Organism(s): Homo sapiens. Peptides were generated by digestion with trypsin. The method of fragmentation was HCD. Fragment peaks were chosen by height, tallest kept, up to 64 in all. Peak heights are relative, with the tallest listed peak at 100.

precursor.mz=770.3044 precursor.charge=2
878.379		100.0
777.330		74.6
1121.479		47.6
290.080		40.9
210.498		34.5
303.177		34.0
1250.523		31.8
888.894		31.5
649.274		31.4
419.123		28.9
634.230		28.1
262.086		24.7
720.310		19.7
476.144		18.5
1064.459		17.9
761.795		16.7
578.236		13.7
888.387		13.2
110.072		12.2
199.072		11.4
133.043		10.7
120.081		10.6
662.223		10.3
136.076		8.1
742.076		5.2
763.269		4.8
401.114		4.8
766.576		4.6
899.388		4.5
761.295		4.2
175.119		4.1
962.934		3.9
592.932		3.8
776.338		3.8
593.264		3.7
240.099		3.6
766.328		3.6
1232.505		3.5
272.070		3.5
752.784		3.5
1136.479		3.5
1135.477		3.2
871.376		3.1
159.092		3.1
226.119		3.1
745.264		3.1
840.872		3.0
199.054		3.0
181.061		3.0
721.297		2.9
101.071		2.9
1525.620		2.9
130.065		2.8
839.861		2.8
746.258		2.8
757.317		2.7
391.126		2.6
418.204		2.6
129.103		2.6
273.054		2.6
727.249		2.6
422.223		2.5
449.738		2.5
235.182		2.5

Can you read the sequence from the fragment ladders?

Given a precursor m/z of 770.3044 and a charge of 2+, the neutral mass equals 1538.594 Da.

y series from the C-terminal end, starting value H2O + H+ (19.018):
y1 175.119: +156.101 = R
y2 303.177: +128.058 = Q
y3 418.204: +115.027 = D
y4 578.236: +160.032 = C(+57.02)
y5 649.274: +71.038 = A
y6 720.310: +71.036 = A
y7 777.330: +57.020 = G
y8 878.379: +101.049 = T
y9 1064.459: +186.080 = W
y10 1121.479: +57.020 = G
y11 1250.523: +129.044 = E
The whole peptide (MH+) lies 289.08 above the last y ion, matching a gap that fits C(+57.02) + E (order open)

b ladder as read from the N-terminus, with a proton (1.007) as the base:
b2 290.080: +289.073 = a gap that fits C(+57.02) + E (order open)
b3 419.123: +129.043 = E
b4 476.144: +57.021 = G
b5 662.223: +186.079 = W
b6 763.269: +101.046 = T

So far the sequence reads {289.073}EGWTGAAC(+57.02)DQR, with masses in place of the unread parts.

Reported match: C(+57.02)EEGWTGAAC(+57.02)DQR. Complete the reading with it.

C(+57.02)E accounts for the 289.073 gap (calc. 289.073).
Calculated mass 1538.588 Da; observed 1538.594 Da.

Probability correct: 99%
Identified fragments:
* 175.119 = y1
* 303.177 = y2
* 418.204 = y3
* 578.236 = y4
* 649.274 = y5
* 720.310 = y6
* 777.330 = y7
* 878.379 = y8
* 1064.459 = y9
* 1121.479 = y10
* 1250.523 = y11
* 290.080 = b2
* 419.123 = b3
* 476.144 = b4
* 662.223 = b5
* 763.269 = b6
* 1232.505 = y11-H2O
* 272.070 = b2-H2O
* 401.114 = b3-H2O
* 745.264 = b6-H2O
* 133.043 = a1
* 262.086 = a2
* 391.126 = a3
* 634.230 = a5
* 761.295 = p-H2O 2+
* 761.795 = p-NH3 2+
* 101.071 = imm Q
* 159.092 = imm W